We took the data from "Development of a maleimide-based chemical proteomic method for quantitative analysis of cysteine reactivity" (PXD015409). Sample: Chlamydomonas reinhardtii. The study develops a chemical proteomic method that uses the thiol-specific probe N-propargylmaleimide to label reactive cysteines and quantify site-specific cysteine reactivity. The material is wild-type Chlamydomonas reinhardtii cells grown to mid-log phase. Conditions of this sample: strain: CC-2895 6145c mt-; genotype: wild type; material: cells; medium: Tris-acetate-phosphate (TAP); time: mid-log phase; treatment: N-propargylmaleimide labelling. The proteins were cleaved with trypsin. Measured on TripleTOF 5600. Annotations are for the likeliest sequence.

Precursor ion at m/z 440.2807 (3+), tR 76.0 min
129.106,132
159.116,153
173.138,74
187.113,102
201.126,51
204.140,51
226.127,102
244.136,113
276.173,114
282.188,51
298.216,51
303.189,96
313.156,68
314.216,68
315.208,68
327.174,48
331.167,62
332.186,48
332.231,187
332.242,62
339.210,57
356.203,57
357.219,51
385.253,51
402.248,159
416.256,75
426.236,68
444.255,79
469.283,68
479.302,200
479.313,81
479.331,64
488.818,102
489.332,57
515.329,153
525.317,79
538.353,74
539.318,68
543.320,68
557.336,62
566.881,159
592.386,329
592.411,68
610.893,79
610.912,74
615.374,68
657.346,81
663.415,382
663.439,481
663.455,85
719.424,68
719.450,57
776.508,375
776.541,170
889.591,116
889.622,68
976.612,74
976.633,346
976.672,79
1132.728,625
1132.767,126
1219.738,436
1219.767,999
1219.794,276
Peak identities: 159.116 (a2), 298.216 (int(LLA)), 315.208 (y3-NH3), 332.231 (y3), 357.219 (int(GVSL)), 479.302 (y4), 488.818 (y9 2+), 538.353 (y10 2+), 543.320 (b6), 592.386 (y5), 663.415 (y6), 776.508 (y7), 889.591 (y8), 976.612 (y9), 1132.728 (y11), 1219.738 (y12)
Hits:
* VSGVSLLALFKGK 99%
Mods: none | Calculated monoisotopic mass: 1317.8020 Da | Mass error: +13.8 ppm | Bonds covered: 10 of 12 | Source protein: Uncharacterized protein (CHLRE_12g504200v5, A8IJQ4) | Organism: Chlamydomonas reinhardtii | Precursor neutral mass: 1317.820 Da | Stretches of unproven order: K11-K13